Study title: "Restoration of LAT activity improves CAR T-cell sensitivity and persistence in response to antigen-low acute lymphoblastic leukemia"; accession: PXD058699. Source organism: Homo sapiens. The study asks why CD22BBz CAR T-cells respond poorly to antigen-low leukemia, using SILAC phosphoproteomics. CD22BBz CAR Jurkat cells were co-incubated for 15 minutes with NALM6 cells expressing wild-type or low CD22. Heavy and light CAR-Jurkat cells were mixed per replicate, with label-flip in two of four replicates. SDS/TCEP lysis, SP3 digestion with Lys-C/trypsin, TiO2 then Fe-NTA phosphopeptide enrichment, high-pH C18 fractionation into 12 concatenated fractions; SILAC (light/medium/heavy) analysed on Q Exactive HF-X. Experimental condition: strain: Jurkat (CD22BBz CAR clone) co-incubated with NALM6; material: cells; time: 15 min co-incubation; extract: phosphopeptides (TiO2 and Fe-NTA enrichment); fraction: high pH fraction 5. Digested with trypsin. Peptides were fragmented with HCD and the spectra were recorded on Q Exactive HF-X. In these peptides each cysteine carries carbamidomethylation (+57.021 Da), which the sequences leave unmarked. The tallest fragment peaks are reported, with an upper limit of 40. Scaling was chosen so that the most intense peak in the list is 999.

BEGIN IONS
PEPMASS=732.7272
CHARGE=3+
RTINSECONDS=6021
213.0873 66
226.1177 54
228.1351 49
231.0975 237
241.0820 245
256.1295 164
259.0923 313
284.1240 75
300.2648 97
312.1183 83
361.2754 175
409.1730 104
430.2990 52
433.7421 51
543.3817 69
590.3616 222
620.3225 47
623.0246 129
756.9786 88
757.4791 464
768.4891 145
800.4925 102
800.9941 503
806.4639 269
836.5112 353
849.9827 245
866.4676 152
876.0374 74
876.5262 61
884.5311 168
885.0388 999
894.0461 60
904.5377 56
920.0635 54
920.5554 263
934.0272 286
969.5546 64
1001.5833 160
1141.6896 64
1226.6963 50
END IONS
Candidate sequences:
1) EEAPASPLR[Label:13C(6)]PLYPQIS[Phospho]PLK[Label:2H(4)] - 99%
Calculated monoisotopic mass: 2195.1637 Da
Share of listed intensity explained: 79%
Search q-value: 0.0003
Precursor neutral mass: 2195.160 Da
Order not fixed by the main ion series: P4-A5, P7-Y12, P13-S16, P17-K19
Peak identities: y3 361.2754; y7 866.4676; y7++ 433.7421; y13++ 806.4639; y14++ 849.9827; y16++ 934.0272; y16+++ 623.0246; y17++ 969.5546; b2 259.0923; y4-H3PO4 430.2990; y4-NH3++ 256.1295; y5-H3PO4 543.3817; y7-H3PO4 768.4891; y10-H3PO4 1141.6896; y13-H3PO4++ 757.4791; y14-H3PO4++ 800.9941; y15-H3PO4++ 836.5112; y16-H3PO4++ 885.0388; y17-H3PO4++ 920.5554; b2-H2O 241.0820; b3-H2O 312.1183; b4-H2O 409.1730; a2 231.0975; internal PQ 226.1177